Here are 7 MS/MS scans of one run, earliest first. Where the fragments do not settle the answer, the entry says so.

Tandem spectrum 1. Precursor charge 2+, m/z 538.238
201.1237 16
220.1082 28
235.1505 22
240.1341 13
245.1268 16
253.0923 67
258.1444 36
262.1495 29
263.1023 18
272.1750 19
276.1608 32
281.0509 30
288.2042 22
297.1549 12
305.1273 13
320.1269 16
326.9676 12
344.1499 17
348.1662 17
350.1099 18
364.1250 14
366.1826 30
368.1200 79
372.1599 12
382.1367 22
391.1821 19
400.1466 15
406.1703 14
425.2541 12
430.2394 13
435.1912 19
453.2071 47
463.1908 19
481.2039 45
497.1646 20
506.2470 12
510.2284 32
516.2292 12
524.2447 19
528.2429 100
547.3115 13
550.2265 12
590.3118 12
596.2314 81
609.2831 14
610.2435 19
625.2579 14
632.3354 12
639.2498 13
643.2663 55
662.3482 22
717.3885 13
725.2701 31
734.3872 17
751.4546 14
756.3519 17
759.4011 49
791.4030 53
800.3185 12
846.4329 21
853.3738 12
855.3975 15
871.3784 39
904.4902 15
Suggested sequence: GFDLDHDEK (confidence 0.99)
Intensity explained: 34%; Termini: one end was not made by the enzyme
Fragment annotation:
- y2-H2O, 258.14
- b3, 320.13
- internal HDE-H2O, 364.13
- internal DHD, 368.12
- internal HDE, 382.14
- y3, 391.18
- internal DLDH, 481.20
- internal DHDE, 497.16
- y4-H2O, 510.23
- y4, 528.24
- y5-H2O, 625.26
- y5, 643.27
- y6, 756.35
- b7, 800.32
- y7-H2O, 853.37
- y7, 871.38

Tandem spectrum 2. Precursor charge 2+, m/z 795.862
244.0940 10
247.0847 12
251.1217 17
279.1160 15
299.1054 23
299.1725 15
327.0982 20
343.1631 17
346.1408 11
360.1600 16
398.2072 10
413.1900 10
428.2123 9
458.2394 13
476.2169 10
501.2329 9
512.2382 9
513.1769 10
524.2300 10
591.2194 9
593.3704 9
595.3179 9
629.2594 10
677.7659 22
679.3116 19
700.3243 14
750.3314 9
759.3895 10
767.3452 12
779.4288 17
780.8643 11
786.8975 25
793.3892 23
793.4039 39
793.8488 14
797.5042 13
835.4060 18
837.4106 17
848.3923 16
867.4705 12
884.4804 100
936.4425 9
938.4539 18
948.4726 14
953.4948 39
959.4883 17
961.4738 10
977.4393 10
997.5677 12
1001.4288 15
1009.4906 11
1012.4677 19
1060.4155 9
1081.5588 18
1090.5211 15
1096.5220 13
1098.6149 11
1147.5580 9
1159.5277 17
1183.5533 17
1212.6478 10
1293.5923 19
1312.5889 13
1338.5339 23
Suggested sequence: MFESSATGYLEAER (confidence 0.90)
Intensity explained: 12%; Termini: one end was not made by the enzyme
Fragment annotation:
- a2, 251.12
- b2, 279.12
- y7, 837.41
- y8, 938.45
- y9, 1009.49
- y10, 1096.52
- y11, 1183.55
- y12, 1312.59

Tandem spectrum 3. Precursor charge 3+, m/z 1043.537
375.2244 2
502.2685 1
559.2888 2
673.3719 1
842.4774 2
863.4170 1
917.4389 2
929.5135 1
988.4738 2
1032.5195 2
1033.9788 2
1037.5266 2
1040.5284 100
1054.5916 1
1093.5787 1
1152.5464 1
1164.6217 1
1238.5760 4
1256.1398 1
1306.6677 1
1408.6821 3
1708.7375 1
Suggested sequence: VTSASATGESLTSEQQN[Deamidated]GLLVTTASPHSLLK (confidence 0.55)
Fragment annotation:
- precursor-H2O(3+), 1037.53
- y10, 1054.59
- y24(2+), 1256.14
- y25(2+), 1306.67

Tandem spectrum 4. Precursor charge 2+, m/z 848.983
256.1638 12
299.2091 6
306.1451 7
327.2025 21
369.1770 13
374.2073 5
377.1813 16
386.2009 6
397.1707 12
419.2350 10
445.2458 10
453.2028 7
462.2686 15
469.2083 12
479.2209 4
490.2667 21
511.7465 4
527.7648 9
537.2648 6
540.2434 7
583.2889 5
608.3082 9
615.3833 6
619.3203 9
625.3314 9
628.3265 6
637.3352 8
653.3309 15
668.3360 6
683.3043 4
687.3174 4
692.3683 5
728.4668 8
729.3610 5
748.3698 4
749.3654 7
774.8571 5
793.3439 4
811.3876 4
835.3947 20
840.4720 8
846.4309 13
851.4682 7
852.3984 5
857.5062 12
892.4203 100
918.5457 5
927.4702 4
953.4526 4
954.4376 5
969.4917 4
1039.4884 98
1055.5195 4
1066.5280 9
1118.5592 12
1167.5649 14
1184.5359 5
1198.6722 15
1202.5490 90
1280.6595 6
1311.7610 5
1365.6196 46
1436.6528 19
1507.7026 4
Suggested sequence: ISGQLNNLELAVNLAK (confidence 0.85)
Intensity explained: 9%; Termini: one end was not made by the enzyme
Fragment annotation:
- b4-NH3, 369.18
- b4, 386.20
- y6, 615.38
- y7, 728.47
- b8, 840.47
- y8, 857.51
- b9, 969.49
- y11, 1198.67
- y12, 1311.76

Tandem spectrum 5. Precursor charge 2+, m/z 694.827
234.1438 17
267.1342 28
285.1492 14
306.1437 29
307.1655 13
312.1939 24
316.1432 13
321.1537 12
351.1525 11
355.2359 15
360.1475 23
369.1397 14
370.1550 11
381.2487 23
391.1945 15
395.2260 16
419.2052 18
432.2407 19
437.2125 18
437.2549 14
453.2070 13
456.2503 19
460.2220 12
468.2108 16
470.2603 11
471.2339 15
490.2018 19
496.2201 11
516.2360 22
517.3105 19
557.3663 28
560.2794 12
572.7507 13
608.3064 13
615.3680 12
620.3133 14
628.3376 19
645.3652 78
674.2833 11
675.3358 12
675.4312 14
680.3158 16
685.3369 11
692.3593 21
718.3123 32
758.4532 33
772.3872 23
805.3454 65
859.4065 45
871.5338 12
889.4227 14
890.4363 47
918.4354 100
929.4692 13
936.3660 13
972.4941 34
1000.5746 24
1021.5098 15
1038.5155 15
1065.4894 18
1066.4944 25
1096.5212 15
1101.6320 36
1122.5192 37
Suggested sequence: FRDPSDSIFGTF (confidence 0.99)
Intensity explained: 29%; Termini: one end was not made by the enzyme
Fragment annotation:
- y2, 267.13
- y3-H2O, 306.14
- b6-NH3(2+), 351.15
- b3, 419.21
- y4-H2O, 453.21
- b6, 718.31
- b7, 805.35
- a8, 890.44
- b8, 918.44
- b9, 1065.49
- b10, 1122.52

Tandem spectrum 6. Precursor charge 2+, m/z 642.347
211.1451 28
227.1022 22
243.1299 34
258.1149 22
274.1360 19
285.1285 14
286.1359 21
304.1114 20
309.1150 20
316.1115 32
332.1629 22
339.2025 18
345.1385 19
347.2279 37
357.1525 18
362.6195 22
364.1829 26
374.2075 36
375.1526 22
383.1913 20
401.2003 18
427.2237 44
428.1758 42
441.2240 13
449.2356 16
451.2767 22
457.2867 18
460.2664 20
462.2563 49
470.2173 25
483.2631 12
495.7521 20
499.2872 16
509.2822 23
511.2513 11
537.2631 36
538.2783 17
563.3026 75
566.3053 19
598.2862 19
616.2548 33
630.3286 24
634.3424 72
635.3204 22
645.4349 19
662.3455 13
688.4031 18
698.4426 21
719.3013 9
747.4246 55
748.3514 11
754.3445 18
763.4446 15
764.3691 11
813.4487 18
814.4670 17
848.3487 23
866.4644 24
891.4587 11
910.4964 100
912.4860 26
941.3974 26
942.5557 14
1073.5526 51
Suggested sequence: [Delta:H(2)C(2)]-AIYYLATDSLK (confidence 0.90)
Intensity explained: 37%
Fragment annotation:
- b2, 211.15
- internal TDS, 304.11
- y3, 347.23
- b3, 374.21
- internal ATDS, 375.15
- internal LATD, 401.20
- y4, 462.26
- b4, 537.26
- y5, 563.30
- y6, 634.34
- y7, 747.42
- y8, 910.50
- y9, 1073.55

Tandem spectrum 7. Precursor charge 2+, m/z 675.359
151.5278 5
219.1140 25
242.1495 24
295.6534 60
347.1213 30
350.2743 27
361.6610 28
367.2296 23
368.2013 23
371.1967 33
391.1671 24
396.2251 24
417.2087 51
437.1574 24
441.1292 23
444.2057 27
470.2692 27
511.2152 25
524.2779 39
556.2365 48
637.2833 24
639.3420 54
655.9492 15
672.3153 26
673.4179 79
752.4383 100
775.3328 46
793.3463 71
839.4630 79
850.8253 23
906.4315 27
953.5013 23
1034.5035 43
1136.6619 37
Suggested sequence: FAEYPNALQIAL (confidence 0.75)
Fragment annotation:
- b2, 219.11
- b4, 511.22
- b7-H2O, 775.33
- b7, 793.35
- b8, 906.43
- b9, 1034.50

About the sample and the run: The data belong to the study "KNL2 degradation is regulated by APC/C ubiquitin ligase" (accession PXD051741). Species sampled: Arabidopsis thaliana. Recorded for this sample: extract: IgG bead affinity purification, in-gel tryptic digest. Proteins were subjected to digestion with trypsin. The measurements were made on maXis.